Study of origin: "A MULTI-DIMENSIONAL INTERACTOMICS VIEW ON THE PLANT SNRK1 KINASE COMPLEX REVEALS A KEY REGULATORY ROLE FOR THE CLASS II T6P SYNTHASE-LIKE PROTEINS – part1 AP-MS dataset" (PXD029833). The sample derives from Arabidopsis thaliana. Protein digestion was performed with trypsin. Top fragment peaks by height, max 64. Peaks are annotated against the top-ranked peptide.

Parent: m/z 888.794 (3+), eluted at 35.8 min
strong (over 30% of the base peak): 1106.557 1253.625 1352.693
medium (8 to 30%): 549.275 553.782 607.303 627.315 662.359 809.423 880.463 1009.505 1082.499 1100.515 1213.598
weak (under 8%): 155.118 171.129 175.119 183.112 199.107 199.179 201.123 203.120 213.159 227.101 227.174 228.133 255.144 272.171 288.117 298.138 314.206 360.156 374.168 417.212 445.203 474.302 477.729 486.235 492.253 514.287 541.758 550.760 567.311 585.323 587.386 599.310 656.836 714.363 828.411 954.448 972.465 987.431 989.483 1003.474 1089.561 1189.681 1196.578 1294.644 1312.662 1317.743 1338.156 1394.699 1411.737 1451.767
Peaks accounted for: 175.119 = y1 | 272.171 = y2 | 492.253 = y4 | 549.275 = y5 | 662.359 = y6 | 809.423 = y7 | 880.463 = y8 | 1009.505 = y9 | 1106.557 = y10 | 553.782 = y10^2 | 1253.625 = y11 | 627.315 = y11^2 | 1352.693 = y12 | 1451.767 = y13 | 227.174 = b2 | 314.206 = b3 | 514.287 = b5 | 585.323 = b6 | 714.363 = b7 | 828.411 = b8 | 972.465 = b10 | 1100.515 = b11 | 1213.598 = b12 | 1312.662 = b13 | 1411.737 = b14 | 255.144 = y2-NH3 | 567.311 = b6-H2O | 954.448 = b10-H2O | 1082.499 = b11-H2O | 1196.578 = b12-NH3 | 1394.699 = b14-NH3 | 199.179 = a2 | 183.112 = internal LS-H2O | 199.107 = internal PE-CO | 201.123 = internal LS | 213.159 = internal LV | 227.101 = internal PE | 228.133 = internal IGG | 288.117 = internal SEA | 298.138 = internal PEA | 374.168 = internal FPE | 445.203 = internal FPEA
Best match: LLSEAAENGSQLVVFPEAFIGGYPR, probability 0.99
Molecular formula: C122H186N30O37 | Explained intensity: 86% | Bond coverage: 20 of 24 | Measured neutral mass: 2663.360 Da